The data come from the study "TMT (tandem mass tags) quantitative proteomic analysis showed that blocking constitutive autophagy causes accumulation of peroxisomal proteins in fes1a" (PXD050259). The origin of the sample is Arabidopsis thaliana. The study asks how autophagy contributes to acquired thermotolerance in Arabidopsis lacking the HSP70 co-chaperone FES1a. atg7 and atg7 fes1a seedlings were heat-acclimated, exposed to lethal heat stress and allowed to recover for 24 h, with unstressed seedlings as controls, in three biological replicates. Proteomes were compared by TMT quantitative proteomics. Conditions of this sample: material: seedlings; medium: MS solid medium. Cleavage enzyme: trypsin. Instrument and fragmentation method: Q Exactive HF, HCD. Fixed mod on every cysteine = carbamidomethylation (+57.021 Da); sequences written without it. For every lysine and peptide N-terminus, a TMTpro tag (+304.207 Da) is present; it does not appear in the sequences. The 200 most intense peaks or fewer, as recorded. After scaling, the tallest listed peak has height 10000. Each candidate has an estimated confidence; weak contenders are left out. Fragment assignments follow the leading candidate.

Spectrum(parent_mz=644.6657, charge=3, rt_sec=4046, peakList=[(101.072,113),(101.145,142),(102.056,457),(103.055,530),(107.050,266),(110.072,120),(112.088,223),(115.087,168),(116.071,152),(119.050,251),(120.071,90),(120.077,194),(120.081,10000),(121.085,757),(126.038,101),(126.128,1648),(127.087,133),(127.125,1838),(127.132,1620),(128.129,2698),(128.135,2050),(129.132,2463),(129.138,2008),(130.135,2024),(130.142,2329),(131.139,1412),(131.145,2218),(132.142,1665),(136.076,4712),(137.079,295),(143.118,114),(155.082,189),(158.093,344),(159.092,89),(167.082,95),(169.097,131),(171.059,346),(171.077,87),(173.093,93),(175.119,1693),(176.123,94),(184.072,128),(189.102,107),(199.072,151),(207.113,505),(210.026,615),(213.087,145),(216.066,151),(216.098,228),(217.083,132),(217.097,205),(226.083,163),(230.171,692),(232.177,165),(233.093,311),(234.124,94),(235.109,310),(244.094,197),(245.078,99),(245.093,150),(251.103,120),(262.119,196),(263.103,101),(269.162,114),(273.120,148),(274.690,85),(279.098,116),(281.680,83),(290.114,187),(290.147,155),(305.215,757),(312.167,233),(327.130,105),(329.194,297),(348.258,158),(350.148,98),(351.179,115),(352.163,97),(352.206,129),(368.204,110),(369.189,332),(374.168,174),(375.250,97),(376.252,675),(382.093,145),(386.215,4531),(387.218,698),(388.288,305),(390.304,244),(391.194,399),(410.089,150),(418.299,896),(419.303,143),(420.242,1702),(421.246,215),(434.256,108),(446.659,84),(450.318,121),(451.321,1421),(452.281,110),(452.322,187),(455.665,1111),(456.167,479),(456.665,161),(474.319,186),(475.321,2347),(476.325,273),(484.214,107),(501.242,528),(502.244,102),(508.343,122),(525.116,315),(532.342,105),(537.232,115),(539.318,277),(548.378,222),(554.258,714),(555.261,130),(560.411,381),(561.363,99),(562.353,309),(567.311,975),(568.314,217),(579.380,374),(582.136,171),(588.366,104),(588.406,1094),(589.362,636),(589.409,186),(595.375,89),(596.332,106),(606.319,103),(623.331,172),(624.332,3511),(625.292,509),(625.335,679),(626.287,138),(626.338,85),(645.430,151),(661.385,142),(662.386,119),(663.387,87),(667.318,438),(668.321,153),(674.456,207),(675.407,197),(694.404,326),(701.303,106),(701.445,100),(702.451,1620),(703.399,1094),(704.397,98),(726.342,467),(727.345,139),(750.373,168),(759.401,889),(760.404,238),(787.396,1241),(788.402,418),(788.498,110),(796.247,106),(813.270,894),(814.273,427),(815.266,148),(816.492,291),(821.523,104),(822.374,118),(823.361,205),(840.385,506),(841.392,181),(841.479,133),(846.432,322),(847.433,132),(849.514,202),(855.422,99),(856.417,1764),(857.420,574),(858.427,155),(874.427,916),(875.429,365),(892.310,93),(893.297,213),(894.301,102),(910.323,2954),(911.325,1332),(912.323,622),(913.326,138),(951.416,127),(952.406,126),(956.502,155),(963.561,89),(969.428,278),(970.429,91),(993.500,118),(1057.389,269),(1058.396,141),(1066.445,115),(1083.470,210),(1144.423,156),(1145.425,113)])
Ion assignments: 175.119 [y1] | 290.147 [y2] | 391.194 [y3] | 554.258 [y4] | 625.292 [y5] | 726.342 [y6] | 840.385 [y7] | 969.428 [y8] | 1083.470 [y9] | 418.299 [b1] | 475.321 [b2] | 588.406 [b3] | 702.451 [b4] | 849.514 [b5] | 963.561 [b6] | 158.093 [y1-NH3] | 273.120 [y2-NH3] | 374.168 [y3-NH3] | 537.232 [y4-NH3] | 822.374 [y7-H2O] | 823.361 [y7-NH3] | 951.416 [y8-H2O] | 952.406 [y8-NH3] | 1066.445 [y9-NH3] | 390.304 [a1] | 560.411 [a3] | 674.456 [a4] | 821.523 [a5] | 155.082 [internal TA-H2O] | 173.093 [internal TA] | 199.072 [internal TD-H2O] | 207.113 [internal AY-CO] | 216.098 [internal NT] | 217.083 [internal TD] | 226.083 [internal NE-H2O] | 234.124 [internal NF-CO] | 235.109 [internal AY] | 244.094 [internal NE] | 262.119 [internal NF] | 102.056 [imm. E] | 112.088 [imm. R-NH3] | 120.081 [imm. F] | 136.076 [imm. Y] | 305.215 [whole tag] | 126.128 [tag reporter] | 127.125 [tag reporter] | 127.132 [tag reporter] | 128.129 [tag reporter] | 128.135 [tag reporter] | 129.132 [tag reporter] | 129.138 [tag reporter] | 130.135 [tag reporter] | 130.142 [tag reporter] | 131.139 [tag reporter] | 131.145 [tag reporter] | 132.142 [tag reporter] | 121.085 [imm. F 13C] | 137.079 [imm. Y 13C] | 176.123 [y1 13C] | 419.303 [b1 13C] | 476.325 [b2 13C] | 555.261 [y4 13C] | 589.409 [b3 13C] | 727.345 [y6 13C] | 841.392 [y7 13C] | 970.429 [y8 13C]
ID: LGLNFNENTAYTDR
Conf.: confident
Next best: -
Formula: C78[13C]7H131N21[15N]2O28; Calculated mass: 1930.9709 Da; Intensity explained: 54%; Observed mass: 1930.975 Da; Order not fixed by the main ion series: none